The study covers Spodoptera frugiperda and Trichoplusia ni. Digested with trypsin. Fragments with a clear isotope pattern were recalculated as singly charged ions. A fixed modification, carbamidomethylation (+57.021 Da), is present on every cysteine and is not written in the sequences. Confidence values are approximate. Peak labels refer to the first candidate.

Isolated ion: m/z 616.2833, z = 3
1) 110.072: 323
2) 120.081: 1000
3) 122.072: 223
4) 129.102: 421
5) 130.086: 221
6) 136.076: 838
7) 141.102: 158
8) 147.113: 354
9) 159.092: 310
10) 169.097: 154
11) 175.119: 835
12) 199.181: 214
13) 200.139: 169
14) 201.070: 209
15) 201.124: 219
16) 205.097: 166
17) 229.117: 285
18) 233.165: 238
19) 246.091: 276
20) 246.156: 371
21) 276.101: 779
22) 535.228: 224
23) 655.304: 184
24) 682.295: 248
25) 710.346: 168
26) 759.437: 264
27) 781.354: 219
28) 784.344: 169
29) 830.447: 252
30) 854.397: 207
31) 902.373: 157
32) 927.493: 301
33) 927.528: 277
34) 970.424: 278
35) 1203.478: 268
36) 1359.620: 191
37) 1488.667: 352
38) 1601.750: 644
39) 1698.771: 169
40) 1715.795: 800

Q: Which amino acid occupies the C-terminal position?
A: Arginine [R].

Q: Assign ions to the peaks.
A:
ion	m/z
y1	175.119
y2	246.156
y4	535.228
y5	682.295
y7	902.373
y11	1359.620
y12	1488.667
y13	1601.750
y14	1715.795
b2	246.091
y14-NH3	1698.771
GF internal	205.097
imm. F	120.081
imm. Y	136.076

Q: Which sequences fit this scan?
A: {"MNIERPGFGYFCEAR": "confident"}

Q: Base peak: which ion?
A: That's imm. F at m/z 120.081, in other words the immonium ion of phenylalanine.

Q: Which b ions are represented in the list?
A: b2.

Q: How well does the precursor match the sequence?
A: The m/z should be 616.2836 in theory, so the error is -0.5 ppm.

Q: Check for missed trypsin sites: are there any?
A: No missed sites.